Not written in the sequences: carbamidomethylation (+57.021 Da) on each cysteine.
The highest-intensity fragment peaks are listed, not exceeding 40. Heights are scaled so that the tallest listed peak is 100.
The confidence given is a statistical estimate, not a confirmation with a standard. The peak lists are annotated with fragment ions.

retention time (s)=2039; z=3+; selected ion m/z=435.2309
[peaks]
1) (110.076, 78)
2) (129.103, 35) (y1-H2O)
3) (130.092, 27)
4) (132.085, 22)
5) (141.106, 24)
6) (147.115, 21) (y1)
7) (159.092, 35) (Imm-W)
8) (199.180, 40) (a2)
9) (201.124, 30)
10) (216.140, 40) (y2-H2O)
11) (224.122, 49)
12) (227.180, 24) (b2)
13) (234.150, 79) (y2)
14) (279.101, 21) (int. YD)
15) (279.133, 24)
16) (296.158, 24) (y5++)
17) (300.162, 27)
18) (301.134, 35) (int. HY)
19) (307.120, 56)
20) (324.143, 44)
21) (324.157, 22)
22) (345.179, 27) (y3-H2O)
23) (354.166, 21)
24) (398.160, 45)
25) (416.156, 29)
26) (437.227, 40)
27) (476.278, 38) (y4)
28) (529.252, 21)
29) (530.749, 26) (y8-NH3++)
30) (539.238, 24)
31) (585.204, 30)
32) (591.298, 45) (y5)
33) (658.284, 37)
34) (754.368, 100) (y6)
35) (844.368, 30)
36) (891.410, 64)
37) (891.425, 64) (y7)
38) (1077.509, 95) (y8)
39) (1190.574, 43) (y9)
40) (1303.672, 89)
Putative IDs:
  LLWHYDLESK (0.99)
Modifications: none
Calculated monoisotopic mass: 1302.6608 Da
Mass error: +7.7 ppm
Intensity explained: 49%
Bond coverage: 8 of 9
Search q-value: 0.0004
Protein: Collagen alpha-3(VI) chain (Col6a3, E9PWQ3)
Species: Mus musculus
Precursor neutral mass: 1302.671 Da
Residues the ladder does not order: L7-E8

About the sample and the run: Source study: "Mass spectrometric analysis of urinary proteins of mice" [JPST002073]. Material from Mus musculus was analysed. The study identifies urinary proteins that rise when proximal tubular endocytic uptake via megalin is lost. Urine from conditional megalin knockout mice was compared with control mice, and urine from cilastatin-treated C57BL/6J mice with vehicle-treated mice, with four mice per group and two injections per sample. Conditions of this sample: material: urine. enzyme=trypsin. Mass spectrometer: TripleTOF 5600.